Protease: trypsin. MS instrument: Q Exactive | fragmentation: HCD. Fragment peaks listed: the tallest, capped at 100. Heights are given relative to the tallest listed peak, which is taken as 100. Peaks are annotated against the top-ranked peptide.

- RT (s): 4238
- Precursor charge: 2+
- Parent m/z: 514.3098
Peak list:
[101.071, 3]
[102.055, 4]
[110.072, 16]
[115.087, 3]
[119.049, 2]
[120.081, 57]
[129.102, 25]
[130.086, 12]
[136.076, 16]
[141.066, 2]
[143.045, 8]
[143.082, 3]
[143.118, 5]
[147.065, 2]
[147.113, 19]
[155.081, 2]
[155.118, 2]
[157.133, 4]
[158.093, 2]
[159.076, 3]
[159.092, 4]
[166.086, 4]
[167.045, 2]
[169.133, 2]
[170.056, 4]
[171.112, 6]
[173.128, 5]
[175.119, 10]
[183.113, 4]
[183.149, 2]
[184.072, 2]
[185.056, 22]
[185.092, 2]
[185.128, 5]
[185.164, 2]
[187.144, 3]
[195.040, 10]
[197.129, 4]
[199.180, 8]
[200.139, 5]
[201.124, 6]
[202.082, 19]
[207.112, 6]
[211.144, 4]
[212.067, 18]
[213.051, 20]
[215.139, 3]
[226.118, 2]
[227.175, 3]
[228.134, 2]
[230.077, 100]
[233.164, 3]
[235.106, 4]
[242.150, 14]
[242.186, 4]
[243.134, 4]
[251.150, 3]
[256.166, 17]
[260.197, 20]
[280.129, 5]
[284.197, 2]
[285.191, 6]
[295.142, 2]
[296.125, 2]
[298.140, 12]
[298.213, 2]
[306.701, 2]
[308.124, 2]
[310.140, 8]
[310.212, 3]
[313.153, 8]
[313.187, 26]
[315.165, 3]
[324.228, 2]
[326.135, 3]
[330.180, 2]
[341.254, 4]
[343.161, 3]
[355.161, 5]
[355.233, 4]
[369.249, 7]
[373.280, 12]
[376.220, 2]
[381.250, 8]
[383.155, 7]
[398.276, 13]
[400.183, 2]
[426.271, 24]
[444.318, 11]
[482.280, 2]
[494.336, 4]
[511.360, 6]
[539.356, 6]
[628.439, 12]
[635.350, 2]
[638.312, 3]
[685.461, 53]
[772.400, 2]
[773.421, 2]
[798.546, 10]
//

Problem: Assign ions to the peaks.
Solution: 129.102 (y1-H2O) | 130.086 (y1-NH3) | 147.113 (y1) | 202.082 (a2) | 212.067 (b2-H2O) | 213.051 (b2-NH3) | 230.077 (b2) | 242.150 (GLA internal) | 242.186 (y2-H2O) | 256.166 (LAA internal) | 260.197 (y2) | 284.197 (IGL internal) | 298.213 (ALL internal) | 313.187 (GLAA internal) | 315.165 (a3) | 326.135 (b3-NH3) | 343.161 (b3) | 355.233 (IGLA internal) | 369.249 (LAAL internal) | 373.280 (y3) | 383.155 (b4-NH3) | 400.183 (b4) | 444.318 (y4) | 628.439 (y6) | 638.312 (b7-NH3) | 685.461 (y7) | 798.546 (y8)

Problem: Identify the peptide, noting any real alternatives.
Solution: DNIGLAALLK (prob. 99%)

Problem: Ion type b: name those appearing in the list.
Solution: b2, b3 and b4.

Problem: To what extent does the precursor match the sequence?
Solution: Compared with the calculated m/z (514.3109), the error amounts to -2.2 ppm.

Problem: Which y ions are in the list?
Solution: y1, y2, y3, y4, y6, y7 and y8.

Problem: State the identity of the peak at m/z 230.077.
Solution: m/z 230.077 = b2; the first 2 residues (DN), charge 1+.